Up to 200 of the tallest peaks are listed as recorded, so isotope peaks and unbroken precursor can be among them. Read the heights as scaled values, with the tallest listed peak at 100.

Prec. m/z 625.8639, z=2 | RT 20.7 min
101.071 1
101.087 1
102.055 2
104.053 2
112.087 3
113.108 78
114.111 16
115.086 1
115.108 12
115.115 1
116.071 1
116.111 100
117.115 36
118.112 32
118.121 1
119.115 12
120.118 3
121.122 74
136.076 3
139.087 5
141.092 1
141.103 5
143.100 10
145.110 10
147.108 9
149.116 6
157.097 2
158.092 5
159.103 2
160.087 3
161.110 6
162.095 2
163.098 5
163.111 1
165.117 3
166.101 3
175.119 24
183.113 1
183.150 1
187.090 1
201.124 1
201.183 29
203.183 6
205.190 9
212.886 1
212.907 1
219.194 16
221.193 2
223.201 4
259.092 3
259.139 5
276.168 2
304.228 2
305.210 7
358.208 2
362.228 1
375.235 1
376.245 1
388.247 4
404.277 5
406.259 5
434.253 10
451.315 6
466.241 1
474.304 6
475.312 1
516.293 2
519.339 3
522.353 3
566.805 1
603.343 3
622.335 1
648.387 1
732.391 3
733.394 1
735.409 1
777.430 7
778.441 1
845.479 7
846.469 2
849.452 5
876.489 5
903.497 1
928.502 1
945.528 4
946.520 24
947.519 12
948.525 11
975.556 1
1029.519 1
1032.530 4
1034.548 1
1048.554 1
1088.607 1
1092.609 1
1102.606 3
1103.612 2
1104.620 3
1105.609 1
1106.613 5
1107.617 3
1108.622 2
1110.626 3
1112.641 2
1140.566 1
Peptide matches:
- [+304.2054]-TLEEVVTR: confident
PTMs: an iTRAQ 8-plex tag on the N-terminus
Formula: C47[13C]7H95N14[15N]O18
Monoisotopic mass: 1249.7185 Da
Matched intensity: 61%
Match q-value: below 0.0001
Protein match: aldehyde dehydrogenase (NAD(+)) (A0A3Q1GLJ6)
Location: 430-437
Neutral mass: 1249.713 Da
Peak identities:
m/z 116.11: reporter
m/z 113.11: reporter
m/z 121.12: reporter
m/z 117.12: reporter
m/z 118.11: reporter
m/z 175.12: y1
m/z 114.11: reporter
m/z 115.11: reporter
m/z 119.12: reporter
m/z 305.21: intact tag
m/z 845.48: y7
m/z 777.43: b4
m/z 474.30: y4
m/z 259.14: y2-17
m/z 406.26: b1
m/z 158.09: y1-17
m/z 876.49: b5
m/z 603.34: y5
m/z 519.34: b2
m/z 120.12: reporter
m/z 112.09: imm. R-17
m/z 732.39: y6
m/z 102.06: imm. E
m/z 276.17: y2
m/z 358.21: y3-17
m/z 118.12: reporter
m/z 375.24: y3
m/z 648.39: b3
m/z 733.39: y6 iso1
m/z 975.56: b6
m/z 115.12: reporter

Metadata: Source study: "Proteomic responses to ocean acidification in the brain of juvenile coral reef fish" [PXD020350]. Sample species: Acanthochromis polyacanthus. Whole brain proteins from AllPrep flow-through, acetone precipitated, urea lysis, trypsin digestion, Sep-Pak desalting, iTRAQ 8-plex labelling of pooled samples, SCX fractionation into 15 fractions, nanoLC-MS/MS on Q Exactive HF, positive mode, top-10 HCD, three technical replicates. Conditions of this sample: material: whole brain; time: juvenile, 5 weeks old; extract: protein, tryptic peptides, SCX fractionated; mixed channels: control and elevated CO2 (short-term, long-term, inter-generational) for sensitive and tolerant parental phenotypes. The peptides result from digestion with trypsin. Analysis was carried out on Q Exactive HF.